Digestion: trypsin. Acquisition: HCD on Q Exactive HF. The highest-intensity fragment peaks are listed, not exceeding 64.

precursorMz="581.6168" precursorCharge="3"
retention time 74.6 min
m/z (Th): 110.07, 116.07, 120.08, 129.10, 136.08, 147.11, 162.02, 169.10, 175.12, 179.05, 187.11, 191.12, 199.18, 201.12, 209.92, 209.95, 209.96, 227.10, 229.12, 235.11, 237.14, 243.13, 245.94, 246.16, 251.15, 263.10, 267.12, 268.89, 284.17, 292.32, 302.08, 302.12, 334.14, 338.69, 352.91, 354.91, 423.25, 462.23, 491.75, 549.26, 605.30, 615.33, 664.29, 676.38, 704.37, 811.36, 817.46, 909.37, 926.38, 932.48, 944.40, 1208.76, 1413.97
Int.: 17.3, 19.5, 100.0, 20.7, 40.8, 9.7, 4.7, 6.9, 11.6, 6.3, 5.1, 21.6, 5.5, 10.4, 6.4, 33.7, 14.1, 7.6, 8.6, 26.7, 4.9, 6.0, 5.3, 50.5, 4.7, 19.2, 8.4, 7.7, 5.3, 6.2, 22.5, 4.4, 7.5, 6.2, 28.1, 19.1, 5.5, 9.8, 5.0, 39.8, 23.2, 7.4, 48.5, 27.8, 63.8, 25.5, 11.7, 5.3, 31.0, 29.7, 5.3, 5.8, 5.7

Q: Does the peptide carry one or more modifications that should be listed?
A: No, there is none to report.

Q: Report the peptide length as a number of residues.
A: Number of residues: 15.

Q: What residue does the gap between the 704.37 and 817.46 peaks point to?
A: The separation is 113.09, consistent with leucine or isoleucine (L/I) at residue mass 113.08.

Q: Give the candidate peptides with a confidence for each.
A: LRDYGVLDFDSTDAR (prob. 99%)

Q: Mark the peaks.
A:
120.08  immonium F
136.08  immonium Y
175.12  y1
201.12  internal-LD-CO
229.12  internal-LD
235.11  internal-DF-CO
246.16  y2
263.10  internal-DF
462.23  y4
549.26  y5
605.30  b5
664.29  y6
676.38  a6
704.37  b6
811.36  y7
817.46  b7
926.38  y8
932.48  b8

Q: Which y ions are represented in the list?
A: y1, y2, y4, y5, y6, y7 and y8.

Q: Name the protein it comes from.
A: Nuclear pore complex protein NUP93A (NUP93A, O22224), residues 323 to 337 (other genes whose proteins hold it: 1).

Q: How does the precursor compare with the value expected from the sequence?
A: Calculated m/z: 581.6163; error: +0.8 ppm.

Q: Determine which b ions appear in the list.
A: b5, b6, b7 and b8.